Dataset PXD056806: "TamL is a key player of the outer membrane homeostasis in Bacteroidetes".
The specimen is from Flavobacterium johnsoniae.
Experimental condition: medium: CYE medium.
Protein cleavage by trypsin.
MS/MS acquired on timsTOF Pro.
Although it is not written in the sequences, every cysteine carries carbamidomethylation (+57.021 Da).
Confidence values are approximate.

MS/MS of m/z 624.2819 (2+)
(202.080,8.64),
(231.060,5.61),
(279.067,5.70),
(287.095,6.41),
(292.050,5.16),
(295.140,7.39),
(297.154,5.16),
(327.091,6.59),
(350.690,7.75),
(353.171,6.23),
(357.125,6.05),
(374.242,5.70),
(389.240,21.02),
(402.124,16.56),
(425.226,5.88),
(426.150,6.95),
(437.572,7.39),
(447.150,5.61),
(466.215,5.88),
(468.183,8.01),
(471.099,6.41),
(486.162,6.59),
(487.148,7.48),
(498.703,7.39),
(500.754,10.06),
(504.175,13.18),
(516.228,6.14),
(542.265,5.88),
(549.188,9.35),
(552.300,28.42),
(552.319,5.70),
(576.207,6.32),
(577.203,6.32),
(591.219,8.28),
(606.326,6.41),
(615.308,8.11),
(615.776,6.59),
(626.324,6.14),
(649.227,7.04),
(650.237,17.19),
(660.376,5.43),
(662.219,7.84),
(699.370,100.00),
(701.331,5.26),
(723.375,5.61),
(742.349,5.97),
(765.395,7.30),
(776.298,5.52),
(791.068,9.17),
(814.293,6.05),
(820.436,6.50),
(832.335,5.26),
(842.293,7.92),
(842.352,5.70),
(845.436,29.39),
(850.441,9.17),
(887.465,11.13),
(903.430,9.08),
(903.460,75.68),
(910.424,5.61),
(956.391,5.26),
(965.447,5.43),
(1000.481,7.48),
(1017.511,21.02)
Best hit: DDNGFFYIEK
ID confidence: 0.99
Mods: none
Elemental formula: C58H78N12O19
Monoisotopic mass: 1246.5506 Da
Mass error: -1.1 ppm
Share of listed intensity explained: 44%
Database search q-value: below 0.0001
Precursor neutral mass: 1246.549 Da
Order not shown by the fragments: I8-K10
Annotated peaks: b2 at 231.060, b3-18 at 327.091, y3 at 389.240, b4 at 402.124, b5 at 549.188, y4 at 552.300, prec-17^2+ at 615.776, y5 at 699.370, b7-17 at 842.293, y7 at 903.460, y8-17 at 1000.481, y8 at 1017.511